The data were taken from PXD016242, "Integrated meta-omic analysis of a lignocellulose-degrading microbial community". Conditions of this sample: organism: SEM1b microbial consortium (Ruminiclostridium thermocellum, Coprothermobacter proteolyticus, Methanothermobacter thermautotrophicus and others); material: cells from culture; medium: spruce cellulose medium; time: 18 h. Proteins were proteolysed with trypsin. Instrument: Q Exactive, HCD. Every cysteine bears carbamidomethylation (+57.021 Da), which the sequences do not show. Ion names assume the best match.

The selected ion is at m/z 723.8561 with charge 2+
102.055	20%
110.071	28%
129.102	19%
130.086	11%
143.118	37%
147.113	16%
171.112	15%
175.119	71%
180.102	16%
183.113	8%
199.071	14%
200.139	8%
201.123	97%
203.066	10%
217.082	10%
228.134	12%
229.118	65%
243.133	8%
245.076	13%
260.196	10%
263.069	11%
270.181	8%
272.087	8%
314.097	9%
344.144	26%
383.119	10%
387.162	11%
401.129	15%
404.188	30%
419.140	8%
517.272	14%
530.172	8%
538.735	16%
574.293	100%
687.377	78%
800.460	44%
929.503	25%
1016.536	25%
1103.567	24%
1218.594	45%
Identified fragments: 175.119 y1 | 404.188 y3 | 517.272 y4 | 574.293 y5 | 687.377 y6 | 800.460 y7 | 929.503 y8 | 1016.536 y9 | 1103.567 y10 | 1218.594 y11 | 229.118 b2 | 344.144 b3 | 387.162 y3-17 | 201.123 a2 | 143.118 int. LG-28 | 171.112 int. LG | 199.071 int. SE-18 | 200.139 int. IN-28 | 203.066 int. DS | 217.082 int. SE | 228.134 int. IN | 243.133 int. EI | 245.076 int. ED | 419.140 int. EDSS | 102.055 imm. E
Candidate peptides:
  VEDSSEILGINDR (very strong, 99%)
Mods: none
Elemental formula: C59H99N17O25
Calculated monoisotopic mass: 1445.6998 Da
Error: -1.5 ppm
Backbone bonds with an ion: 10 of 12
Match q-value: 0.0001
From protein: Bifunctional protein GlmU (glmU, A3DIP9)
Position in protein: 218-230
Protein's organism: Acetivibrio thermocellus
Order not fixed by the main ion series: V1-E2, N11-D12